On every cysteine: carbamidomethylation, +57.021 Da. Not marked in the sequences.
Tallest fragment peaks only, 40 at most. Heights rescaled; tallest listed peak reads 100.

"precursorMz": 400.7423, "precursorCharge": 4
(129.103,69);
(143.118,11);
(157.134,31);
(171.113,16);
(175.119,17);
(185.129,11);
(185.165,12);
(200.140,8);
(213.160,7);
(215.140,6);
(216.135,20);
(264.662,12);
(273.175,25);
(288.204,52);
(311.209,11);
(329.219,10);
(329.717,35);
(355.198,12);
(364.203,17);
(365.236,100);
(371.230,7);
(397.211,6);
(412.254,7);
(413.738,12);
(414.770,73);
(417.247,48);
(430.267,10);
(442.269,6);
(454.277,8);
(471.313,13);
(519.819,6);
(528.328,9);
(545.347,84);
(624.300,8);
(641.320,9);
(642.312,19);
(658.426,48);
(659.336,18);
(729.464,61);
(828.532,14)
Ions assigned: 175.12 [y1 +R]; 288.20 [y2 +I]; 417.25 [y3 +E]; 545.35 [y4 +K]; 273.18 [y4++]; 658.43 [y5 +L]; 329.72 [y5++]; 729.46 [y6 +A]; 365.24 [y6++]; 828.53 [y7 +V]; 414.77 [y7++]; 471.31 [y8++ +L]; 216.14 [b2 +SK]; 329.22 [b3 +L]; 430.27 [b4 +T]; 659.34 [b6 +DN]; 264.66 [y4-NH3++]; 519.82 [y9-NH3++]; 311.21 [b3-H2O]; 412.25 [b4-H2O]; 642.31 [b6-NH3]; 143.12 [int(VA-CO)]; 157.13 [int(AL-CO)]; 171.11 [int(VA)]; 185.13 [int(AL)]; 185.17 [int(LV-CO)]; 213.16 [int(LV)]; 215.14 [int(LT)]; 371.23 [int(LKE)]; 442.27 [int(ALKE)]
Peptide call: SKLTDNLVALKEIR - firm
Formula: C70H126N20O22
Theoretical neutral mass: 1598.9356 Da
Intensity explained: 83%
Source protein: Cyclin-dependent kinase 16 (CDK16, Q00536)
Location: 184-197
Taxon: Homo sapiens
Order taken from the database: S1-K2, D5-N6

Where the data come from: Sampled organism(s): Homo sapiens. Enzyme used for proteolysis: trypsin. Fragmented using HCD.